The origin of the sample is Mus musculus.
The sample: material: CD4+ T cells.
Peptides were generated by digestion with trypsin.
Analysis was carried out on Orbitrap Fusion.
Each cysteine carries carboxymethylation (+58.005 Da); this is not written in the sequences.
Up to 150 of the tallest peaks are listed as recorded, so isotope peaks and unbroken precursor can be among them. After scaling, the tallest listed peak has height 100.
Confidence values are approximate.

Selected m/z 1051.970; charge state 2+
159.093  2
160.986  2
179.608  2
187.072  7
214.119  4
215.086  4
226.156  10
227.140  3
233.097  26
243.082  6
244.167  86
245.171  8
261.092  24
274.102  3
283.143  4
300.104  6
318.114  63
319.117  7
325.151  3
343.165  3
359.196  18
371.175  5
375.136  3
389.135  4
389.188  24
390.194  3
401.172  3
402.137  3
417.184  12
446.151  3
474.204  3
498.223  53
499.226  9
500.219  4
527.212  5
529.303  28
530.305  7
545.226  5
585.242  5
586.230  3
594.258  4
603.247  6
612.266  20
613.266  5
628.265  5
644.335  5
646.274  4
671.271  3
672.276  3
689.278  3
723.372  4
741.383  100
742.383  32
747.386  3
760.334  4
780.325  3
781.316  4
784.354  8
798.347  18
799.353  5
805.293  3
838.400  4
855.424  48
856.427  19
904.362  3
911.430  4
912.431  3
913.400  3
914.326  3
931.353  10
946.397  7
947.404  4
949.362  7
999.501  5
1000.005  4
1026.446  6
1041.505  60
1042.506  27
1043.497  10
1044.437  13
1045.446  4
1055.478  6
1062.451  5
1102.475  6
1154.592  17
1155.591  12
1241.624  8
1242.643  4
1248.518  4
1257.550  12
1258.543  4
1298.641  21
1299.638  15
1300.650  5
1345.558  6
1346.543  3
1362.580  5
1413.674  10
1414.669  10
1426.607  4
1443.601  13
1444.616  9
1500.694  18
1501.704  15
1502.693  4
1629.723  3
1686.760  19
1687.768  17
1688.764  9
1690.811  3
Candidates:
1. CVGVGESDGSIWNPDGIDPK	99%
Mods: only the fixed ones
Chemical formula: C89H135N23O34S
Calculated monoisotopic mass: 2101.9262 Da
Explained intensity: 79%
Cleavages seen: 16 of 19
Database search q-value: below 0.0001
Protein's organism: Mus musculus
Labelled peaks: 244.167 (y2), 359.196 (y3), 529.303 (y5), 644.335 (y6), 741.383 (y7), 855.424 (y8), 1041.505 (y9), 1154.592 (y10), 1241.624 (y11), 1298.641 (y12), 1413.674 (y13), 1500.694 (y14), 1686.760 (y16), 261.092 (b2), 318.114 (b3), 417.184 (b4), 474.204 (b5), 603.247 (b6), 949.362 (b10), 1062.451 (b11), 1248.518 (b12), 1362.580 (b13), 226.156 (y2-H2O), 227.140 (y2-NH3), 723.372 (y7-H2O), 838.400 (y8-NH3), 243.082 (b2-H2O), 300.104 (b3-H2O), 585.242 (b6-H2O), 931.353 (b10-H2O), 1044.437 (b11-H2O), 1345.558 (b13-NH3), 233.097 (a2), 389.188 (a4), 187.072 (internal-GE), 214.119 (internal-GVG), 274.102 (internal-GES), 343.165 (internal-GVGE), 389.135 (internal-GESD), 401.172 (internal-DGID), 498.223 (internal-PDGID), 159.093 (Imm-W), 245.171 (y2 13C), 319.117 (b3 13C), 390.194 (a4 13C), 499.226 (internal-PDGID 13C), 530.305 (y5 13C), 742.383 (y7 13C), 856.427 (y8 13C), 1042.506 (y9 13C), 1045.446 (b11-H2O 13C), 1155.591 (y10 13C), 1299.638 (y12 13C), 1300.650 (y12 13C2), 1414.669 (y13 13C), 1501.704 (y14 13C), 1687.768 (y16 13C), 1688.764 (y16 13C2)